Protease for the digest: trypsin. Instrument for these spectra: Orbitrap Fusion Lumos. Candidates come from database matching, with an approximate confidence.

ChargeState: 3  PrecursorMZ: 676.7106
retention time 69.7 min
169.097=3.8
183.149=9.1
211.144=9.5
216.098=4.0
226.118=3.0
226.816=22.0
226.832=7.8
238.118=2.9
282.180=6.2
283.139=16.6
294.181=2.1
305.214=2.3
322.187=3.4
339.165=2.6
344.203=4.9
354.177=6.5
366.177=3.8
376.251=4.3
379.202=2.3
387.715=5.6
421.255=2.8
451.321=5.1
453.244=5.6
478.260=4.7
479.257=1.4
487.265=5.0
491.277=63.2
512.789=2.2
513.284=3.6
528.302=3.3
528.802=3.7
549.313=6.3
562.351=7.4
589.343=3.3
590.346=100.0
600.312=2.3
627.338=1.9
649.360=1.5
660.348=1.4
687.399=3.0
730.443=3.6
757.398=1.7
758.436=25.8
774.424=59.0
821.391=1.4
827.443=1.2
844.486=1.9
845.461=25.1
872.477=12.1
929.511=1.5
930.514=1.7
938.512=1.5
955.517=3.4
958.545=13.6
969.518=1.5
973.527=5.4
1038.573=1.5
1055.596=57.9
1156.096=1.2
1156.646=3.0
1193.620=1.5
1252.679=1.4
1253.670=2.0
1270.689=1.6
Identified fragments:
322.187: y2 +FR
421.255: y3 +V
549.313: y4 +Q
774.424: y6 +PQ
387.715: y6²⁺
845.461: y7 +A
958.545: y8 +L
1055.596: y9 +P
528.302: y9²⁺
1156.646: y10 +T
1270.689: y11 +N
513.284: y14³⁺ +VPA
376.251: b1 +[TMTpro]-A
491.277: b2 +D
590.346: b3 +V
687.399: b4 +P
758.436: b5 +A
872.477: b6 +N
973.527: b7 +T
660.348: y5-NH3
757.398: y6-NH3
379.202: y6-NH3²⁺
1038.573: y9-NH3
1252.679: y11-H2O
1253.670: y11-NH3
627.338: y11-NH3²⁺
955.517: b7-H2O
562.351: a3
730.443: a5
844.486: a6
169.097: PA internal
183.149: PL-CO internal
211.144: PL internal
216.098: NT internal
226.118: PQ internal
282.180: PLA internal
283.139: PAN internal
354.177: PQQ internal
453.244: PQQV internal
600.312: PQQVF internal
305.214: intact tag
528.802: y9²⁺ isotope
Candidates:
1. [TMTpro]-ADVPANTPLAPQQVFR (99%)
Mods: a TMTpro tag on the N-terminus | Molecular formula: C85[13C]7H147N23[15N]2O26 | Precursor error: -1.2 ppm | Intensity explained: 86% | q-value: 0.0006 | Neutral mass: 2027.110 Da | Cleavage: one end was not made by the enzyme | Residues the ladder does not order: P11-Q12, F15-R16